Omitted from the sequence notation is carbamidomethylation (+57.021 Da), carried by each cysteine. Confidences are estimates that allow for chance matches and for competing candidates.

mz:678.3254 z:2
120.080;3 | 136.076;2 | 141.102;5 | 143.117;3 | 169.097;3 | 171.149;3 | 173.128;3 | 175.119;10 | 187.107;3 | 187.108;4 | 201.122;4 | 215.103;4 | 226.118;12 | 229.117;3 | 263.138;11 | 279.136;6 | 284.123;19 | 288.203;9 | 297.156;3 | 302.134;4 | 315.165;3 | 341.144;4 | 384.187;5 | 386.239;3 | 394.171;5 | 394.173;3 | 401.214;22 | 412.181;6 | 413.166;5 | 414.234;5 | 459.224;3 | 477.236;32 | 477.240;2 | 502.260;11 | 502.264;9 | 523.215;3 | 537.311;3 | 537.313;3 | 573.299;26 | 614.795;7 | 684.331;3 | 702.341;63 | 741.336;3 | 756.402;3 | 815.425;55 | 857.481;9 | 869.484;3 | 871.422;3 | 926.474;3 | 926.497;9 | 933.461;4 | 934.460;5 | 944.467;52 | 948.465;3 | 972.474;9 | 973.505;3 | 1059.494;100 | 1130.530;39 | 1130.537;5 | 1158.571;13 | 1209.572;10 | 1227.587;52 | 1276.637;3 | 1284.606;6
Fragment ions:
y1	175.119
y3	401.214
y4	502.264
y5	573.299
y6	702.341
y7	815.425
y8	944.467
y9	1059.494
y10	1130.530
y11	1227.587
y12	1284.606
b3	226.118
b4	297.156
b5	412.181
y3-NH3	384.187
y6-H2O	684.331
y11-H2O	1209.572
b5-H2O	394.171
b6-H2O	523.215
internal-PA-CO	141.102
internal-PA	169.097
internal-PAD	284.123
internal-EAT	302.134
internal-GPAD	341.144
internal-PADE	413.166
First choice: AGPADELEATPER
Posterior probability: 99%
Modified residues: none; Mass error: -0.2 ppm; Matched intensity: 71%; Taxon: Schaalia odontolytica; Measured neutral mass: 1354.636 Da

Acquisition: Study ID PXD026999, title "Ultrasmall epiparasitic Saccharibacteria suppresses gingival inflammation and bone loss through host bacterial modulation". The sample under study is from Schaalia odontolytica. Sample details: material: cell wall; medium: brain heart infusion (BHI) broth; time: 24 h growth; extract: mutanolysin-released cell wall proteins. Enzyme used for proteolysis: trypsin. Mass spectrometer: Orbitrap Fusion.